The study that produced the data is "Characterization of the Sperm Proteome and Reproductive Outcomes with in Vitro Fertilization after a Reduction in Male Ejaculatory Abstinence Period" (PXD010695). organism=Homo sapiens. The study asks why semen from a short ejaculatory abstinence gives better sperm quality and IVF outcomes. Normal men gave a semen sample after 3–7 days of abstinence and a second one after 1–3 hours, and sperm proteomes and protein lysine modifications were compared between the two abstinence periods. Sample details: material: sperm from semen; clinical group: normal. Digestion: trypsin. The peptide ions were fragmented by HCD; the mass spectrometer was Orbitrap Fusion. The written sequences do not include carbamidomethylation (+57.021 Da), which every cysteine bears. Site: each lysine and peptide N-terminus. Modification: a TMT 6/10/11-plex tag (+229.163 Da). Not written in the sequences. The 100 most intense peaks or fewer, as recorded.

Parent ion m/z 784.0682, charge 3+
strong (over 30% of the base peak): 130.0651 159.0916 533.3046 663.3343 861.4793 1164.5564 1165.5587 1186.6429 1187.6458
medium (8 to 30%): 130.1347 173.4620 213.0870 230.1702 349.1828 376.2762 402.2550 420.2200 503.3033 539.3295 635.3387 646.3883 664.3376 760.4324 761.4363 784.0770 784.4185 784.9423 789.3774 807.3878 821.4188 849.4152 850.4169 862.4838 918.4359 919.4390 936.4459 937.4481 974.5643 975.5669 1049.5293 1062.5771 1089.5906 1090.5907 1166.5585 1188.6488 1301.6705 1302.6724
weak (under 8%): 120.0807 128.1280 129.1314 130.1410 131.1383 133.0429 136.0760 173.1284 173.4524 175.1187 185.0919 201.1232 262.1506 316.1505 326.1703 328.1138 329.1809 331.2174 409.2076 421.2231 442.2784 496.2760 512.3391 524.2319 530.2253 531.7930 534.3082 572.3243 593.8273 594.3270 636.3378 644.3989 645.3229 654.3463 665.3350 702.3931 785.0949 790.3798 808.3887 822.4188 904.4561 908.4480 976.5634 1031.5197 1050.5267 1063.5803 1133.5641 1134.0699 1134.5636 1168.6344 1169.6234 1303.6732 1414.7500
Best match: TATCWSLDPDLTNILASSR
Match confidence: very high
Modifications: only the fixed ones
Calculated mass: 2349.1838 Da
Precursor mass error: -0.4 ppm
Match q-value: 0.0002
Taxon: Homo sapiens
Neutral mass: 2349.183 Da
Order not shown by the fragments: none
Peak annotations: 128.1280 reporter, 129.1314 reporter, 130.1347 reporter, 130.1410 reporter, 131.1383 reporter, 133.0429 imm C(cam), 159.0916 imm W, 173.1284 internal SL-CO, 175.1187 y1, 185.0919 internal DP-CO, 201.1232 internal SL, 213.0870 internal DP, 230.1702 whole tag, 262.1506 y2, 316.1505 internal SLD, 326.1703 internal LDP, 328.1138 internal DPD, 329.1809 internal LTN, 331.2174 b1, 349.1828 y3, 402.2550 b2, 420.2200 y4, 421.2231 y4 isotope, 503.3033 b3, 533.3046 y5, 534.3082 y5 isotope, 593.8273 y11 2+, 594.3270 y11 2+ isotope, 635.3387 a4, 636.3378 a4 isotope, 645.3229 b4-H2O, 646.3883 y6, 654.3463 internal PDLTNI, 663.3343 b4, 664.3376 b4 isotope, 665.3350 b4 2nd isotope, 760.4324 y7, 761.4363 y7 isotope, 821.4188 a5, 822.4188 a5 isotope, 849.4152 b5, 850.4169 b5 isotope, 861.4793 y8, 862.4838 y8 isotope, 908.4480 a6, 918.4359 b6-H2O, 919.4390 b6-H2O isotope, 936.4459 b6, 937.4481 b6 isotope, 974.5643 y9, 975.5669 y9 isotope, 976.5634 y9 2nd isotope, 1031.5197 b7-H2O, 1049.5293 b7, 1050.5267 b7 isotope, 1089.5906 y10, 1090.5907 y10 isotope, 1164.5564 b8, 1165.5587 b8 isotope, 1166.5585 b8 2nd isotope, 1168.6344 y11-H2O, 1169.6234 y11-NH3, 1186.6429 y11, 1187.6458 y11 isotope, 1188.6488 y11 2nd isotope, 1301.6705 y12, 1302.6724 y12 isotope, 1303.6732 y12 2nd isotope, 1414.7500 y13